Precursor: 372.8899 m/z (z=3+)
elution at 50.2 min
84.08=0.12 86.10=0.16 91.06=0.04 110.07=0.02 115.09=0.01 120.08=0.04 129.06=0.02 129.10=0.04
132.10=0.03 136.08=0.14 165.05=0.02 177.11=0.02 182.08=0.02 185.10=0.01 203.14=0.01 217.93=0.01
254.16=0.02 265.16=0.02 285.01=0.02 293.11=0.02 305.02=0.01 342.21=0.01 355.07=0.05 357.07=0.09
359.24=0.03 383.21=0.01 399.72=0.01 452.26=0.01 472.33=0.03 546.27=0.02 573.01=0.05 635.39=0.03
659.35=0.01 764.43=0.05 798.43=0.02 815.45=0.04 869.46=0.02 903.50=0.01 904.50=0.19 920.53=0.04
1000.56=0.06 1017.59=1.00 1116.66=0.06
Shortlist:
* VPREYIRAL, very strong
Modifications: none
Elemental formula: C51H85N15O13
Calculated mass: 1115.6451 Da
Intensity explained: 68%
Bond coverage: 8 of 8
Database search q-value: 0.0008
Protein match: DDB1- and CUL4-associated factor 13 (DCAF13, Q9NV06)
Species: Homo sapiens
Observed mass: 1115.648 Da
Residues the ladder does not order: none
What each peak is: 86.10 is immonium L/I, 132.10 is y1, 136.08 is immonium Y, 203.14 is y2, 254.16 is internal-PR, 293.11 is internal-EY, 342.21 is y3-NH3, 359.24 is y3, 383.21 is internal-PRE, 452.26 is y7-NH3++, 472.33 is y4, 546.27 is internal-PREY, 635.39 is y5, 659.35 is internal-PREYI, 764.43 is y6, 815.45 is internal-PREYIR, 903.50 is y7-NH3, 920.53 is y7, 1000.56 is y8-NH3, 1017.59 is y8, 1116.66 is prec

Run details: Sample origin: Homo sapiens. Protease treatment was omitted before the peptides were measured. The peptides were measured on orbitrap.